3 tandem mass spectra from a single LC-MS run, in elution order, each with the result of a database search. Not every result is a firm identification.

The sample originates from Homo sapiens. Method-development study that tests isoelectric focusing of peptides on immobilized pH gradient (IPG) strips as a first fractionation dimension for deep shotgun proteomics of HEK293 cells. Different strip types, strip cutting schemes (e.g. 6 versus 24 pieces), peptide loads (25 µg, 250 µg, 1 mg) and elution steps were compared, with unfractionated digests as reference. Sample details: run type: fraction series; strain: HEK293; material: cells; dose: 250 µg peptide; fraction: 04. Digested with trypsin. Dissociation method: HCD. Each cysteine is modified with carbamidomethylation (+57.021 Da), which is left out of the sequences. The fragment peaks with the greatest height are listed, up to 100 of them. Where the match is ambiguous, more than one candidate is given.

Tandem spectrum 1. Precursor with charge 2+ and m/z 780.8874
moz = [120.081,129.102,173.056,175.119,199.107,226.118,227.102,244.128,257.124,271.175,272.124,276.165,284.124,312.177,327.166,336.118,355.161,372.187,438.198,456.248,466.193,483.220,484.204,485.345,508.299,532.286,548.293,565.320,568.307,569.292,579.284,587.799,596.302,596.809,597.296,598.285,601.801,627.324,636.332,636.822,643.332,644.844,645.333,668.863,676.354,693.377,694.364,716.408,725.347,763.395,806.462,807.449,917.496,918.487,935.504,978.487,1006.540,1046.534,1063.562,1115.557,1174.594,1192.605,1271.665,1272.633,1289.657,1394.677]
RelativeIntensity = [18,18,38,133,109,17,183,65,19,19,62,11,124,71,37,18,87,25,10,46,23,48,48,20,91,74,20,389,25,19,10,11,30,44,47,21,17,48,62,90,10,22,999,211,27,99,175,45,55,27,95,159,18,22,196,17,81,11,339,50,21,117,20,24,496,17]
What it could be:
- DGVPEGAQLQ[Deamidated]GPVHR | moderate, 80%
- DGVPEGAQ[Deamidated]LQGPVHR | very weak, 20%
The fragments leave the site open.
Protein match: Y-box-binding protein 3 (YBX3, P16989)
Observed mass: 1559.760 Da
Peaks accounted for for the first candidate:
175.12,y1+
312.18,y2+
508.30,y4+
565.32,y5+
694.36,y6+
807.45,y7+
935.50,y8+
1006.54,y9+
1063.56,y10+
532.29,y10++
1192.61,y11+
596.81,y11++
1289.66,y12+
645.33,y12++
173.06,b2+
272.12,b3+
548.29,y5-NH3+
918.49,y8-NH3+
1046.53,y10-NH3+
1174.59,y11-H2O+
587.80,y11-H2O++
1272.63,y12-NH3+
636.33,y12-H2O++
636.82,y12-NH3++
244.13,a3+
199.11,internal PE-CO
227.10,internal PE
257.12,internal GAQ
284.12,internal PEG
355.16,internal PEGA
483.22,internal PEGAQ
596.30,internal PEGAQL

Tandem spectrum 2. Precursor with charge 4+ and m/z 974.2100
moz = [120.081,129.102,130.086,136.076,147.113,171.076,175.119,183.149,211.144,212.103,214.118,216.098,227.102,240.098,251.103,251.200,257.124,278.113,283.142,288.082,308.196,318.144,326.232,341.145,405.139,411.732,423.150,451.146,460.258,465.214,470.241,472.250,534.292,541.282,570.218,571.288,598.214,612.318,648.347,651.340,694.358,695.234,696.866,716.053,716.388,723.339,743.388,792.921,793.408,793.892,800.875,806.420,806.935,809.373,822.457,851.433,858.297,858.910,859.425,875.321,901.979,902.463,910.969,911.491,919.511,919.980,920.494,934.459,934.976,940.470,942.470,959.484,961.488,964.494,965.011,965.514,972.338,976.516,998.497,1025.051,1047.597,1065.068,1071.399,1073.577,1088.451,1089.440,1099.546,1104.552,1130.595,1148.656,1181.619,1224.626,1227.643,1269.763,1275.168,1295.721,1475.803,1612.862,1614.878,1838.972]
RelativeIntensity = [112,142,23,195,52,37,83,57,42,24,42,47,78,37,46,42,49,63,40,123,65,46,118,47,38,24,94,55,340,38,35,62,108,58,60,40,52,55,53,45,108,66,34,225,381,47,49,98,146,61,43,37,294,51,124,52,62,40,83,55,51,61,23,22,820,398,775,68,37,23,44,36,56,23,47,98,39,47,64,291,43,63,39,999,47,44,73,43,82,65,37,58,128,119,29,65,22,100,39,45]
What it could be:
- GDDYFNYN[Deamidated]VQQTSTNPPLPEPGYFTKPPIAAHASR | very weak, 30%
- GDDYFNYNVQQ[Deamidated]TSTNPPLPEPGYFTKPPIAAHASR | very weak, 25%
- GDDYFNYNVQ[Deamidated]QTSTNPPLPEPGYFTKPPIAAHASR | very weak, 25%
- GDDYFNYNVQQTSTNPPLPEPGYFTKPPIAAHASR via the M+1 peak | very weak, 10%
Protein match: E3 SUMO-protein ligase RanBP2 (RANBP2, P49792)
Observed mass: 3892.811 Da
Peaks accounted for for the first candidate:
175.12,y1+
470.24,y4+
541.28,y5+
612.32,y6+
822.46,y8+
411.73,y8++
919.51,y9+
460.26,y9++
1047.60,y10+
1148.66,y11+
1295.72,y12+
1612.86,y15+
806.94,y15++
1838.97,y17+
919.98,y17++
976.52,y18++
1025.05,y19++
1073.58,y20++
716.05,y20+++
1130.60,y21++
1224.63,y23++
1275.17,y24++
1099.55,y30+++
288.08,b3+
451.15,b4+
598.21,b5+
875.32,b7+
910.97,y17-H2O++
1065.07,y20-NH3++
695.23,b6-NH3+
858.30,b7-NH3+
972.34,b8-H2O+
1071.40,b9-H2O+
423.15,a4+
570.22,a5+
183.15,internal PL-CO
211.14,internal PL
212.10,internal NP
216.10,internal TN
227.10,internal PE
257.12,internal QQ
278.11,internal NY
308.20,internal PPL
318.14,internal PGY
465.21,internal PGYF
534.29,internal PPLPE
694.36,internal PGYFTK
120.08,immonium F
136.08,immonium Y
716.39,y20+++ M+1

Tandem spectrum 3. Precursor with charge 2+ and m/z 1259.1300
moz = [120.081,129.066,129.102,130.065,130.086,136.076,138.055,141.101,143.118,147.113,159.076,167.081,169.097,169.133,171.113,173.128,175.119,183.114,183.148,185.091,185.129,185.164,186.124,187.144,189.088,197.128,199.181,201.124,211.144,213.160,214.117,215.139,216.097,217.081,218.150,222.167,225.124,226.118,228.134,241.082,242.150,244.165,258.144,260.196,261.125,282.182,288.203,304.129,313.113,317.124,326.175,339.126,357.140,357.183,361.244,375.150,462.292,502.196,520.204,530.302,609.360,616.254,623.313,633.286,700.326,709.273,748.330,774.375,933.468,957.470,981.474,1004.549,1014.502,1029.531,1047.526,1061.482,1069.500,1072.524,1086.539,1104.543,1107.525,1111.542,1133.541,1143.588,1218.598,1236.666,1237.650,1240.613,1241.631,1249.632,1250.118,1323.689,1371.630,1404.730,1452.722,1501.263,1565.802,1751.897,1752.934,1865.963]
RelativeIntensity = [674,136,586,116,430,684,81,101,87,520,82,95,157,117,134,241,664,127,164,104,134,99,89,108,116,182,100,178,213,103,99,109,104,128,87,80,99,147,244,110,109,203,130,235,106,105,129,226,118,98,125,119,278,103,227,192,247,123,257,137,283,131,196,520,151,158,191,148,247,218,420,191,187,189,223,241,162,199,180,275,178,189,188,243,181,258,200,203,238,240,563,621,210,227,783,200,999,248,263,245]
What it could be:
- SEGTYLNSVIESHTEFIFTTIK via the M+1 peak | strong, 90%
Matched intensity: 47%
Protein match: Isoleucine--tRNA ligase, cytoplasmic (IARS1, P41252)
Observed mass: 2516.245 Da (M+1 peak)
Peaks accounted for:
147.11,y1+
260.20,y2+
361.24,y3+
462.29,y4+
609.36,y5+
1236.67,y10+
1323.69,y11+
1452.72,y12+
1565.80,y13+
1865.96,y16+
217.08,b2+
375.15,b4+
129.10,y1-H2O+
130.09,y1-NH3+
357.14,b4-H2O+
520.20,b5-H2O+
633.29,b6-H2O+
700.33,b13-H2O++
1069.50,b19-H2O++
189.09,a2+
1249.63,prec-H2O++
1250.12,prec-NH3++
159.08,internal GT
185.16,internal VI-CO
187.14,internal TI-CO
197.13,internal TI-H2O
213.16,internal VI
215.14,internal TI
228.13,internal LN
120.08,immonium F
136.08,immonium Y